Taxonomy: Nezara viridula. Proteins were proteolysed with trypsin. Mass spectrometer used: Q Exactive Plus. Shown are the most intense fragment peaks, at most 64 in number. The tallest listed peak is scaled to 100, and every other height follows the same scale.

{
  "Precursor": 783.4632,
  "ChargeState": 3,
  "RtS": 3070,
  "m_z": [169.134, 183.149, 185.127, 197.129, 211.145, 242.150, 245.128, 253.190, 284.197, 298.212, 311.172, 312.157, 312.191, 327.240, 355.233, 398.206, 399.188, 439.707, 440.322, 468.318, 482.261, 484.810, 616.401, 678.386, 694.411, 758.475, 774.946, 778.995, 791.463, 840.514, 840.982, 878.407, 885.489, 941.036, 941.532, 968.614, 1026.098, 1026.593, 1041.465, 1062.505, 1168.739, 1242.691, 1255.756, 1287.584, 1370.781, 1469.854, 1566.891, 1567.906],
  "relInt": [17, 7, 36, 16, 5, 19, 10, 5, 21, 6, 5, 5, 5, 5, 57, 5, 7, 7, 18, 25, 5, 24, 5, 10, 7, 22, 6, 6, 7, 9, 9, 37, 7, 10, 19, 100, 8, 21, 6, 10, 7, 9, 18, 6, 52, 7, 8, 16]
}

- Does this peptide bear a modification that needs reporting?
  Yes, report deamidation on N11.

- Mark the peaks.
  616.401: y5; 758.475: y7 +AA; 968.614: y9 +PI; 484.810: y9++; 1168.739: y11 +TV; 1255.756: y12 +S; 1370.781: y13 +N(+0.98); 1469.854: y14 +V; 1566.891: y15 +P; 840.982: y16++ +N; 941.036: y18++ +IS; 1026.098: y20++ +GI; 185.127: b2 +AL; 298.212: b3 +I; 355.233: b4 +G; 468.318: b5 +I; 774.946: y15-H2O++; 327.240: a4; 440.322: a5; 169.134: internal-PV-CO; 183.149: internal-PI-CO; 197.129: internal-PV; 211.145: internal-PI; 284.197: internal-LIG; 311.172: internal-NPV; 312.157: internal-PVN(+0.98); 399.188: internal-PVN(+0.98)S; 482.261: internal-PIAAE; 941.532: y18++ isotope

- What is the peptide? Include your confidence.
  #1 ALIGIISNPVN(+0.98)STVPIAAEVLKK - 0.98

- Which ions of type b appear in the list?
  b2, b3, b4 and b5.

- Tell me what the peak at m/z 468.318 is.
  What appears at m/z 468.318 is b5, namely the first 5 residues (ALIGI), charge 1+.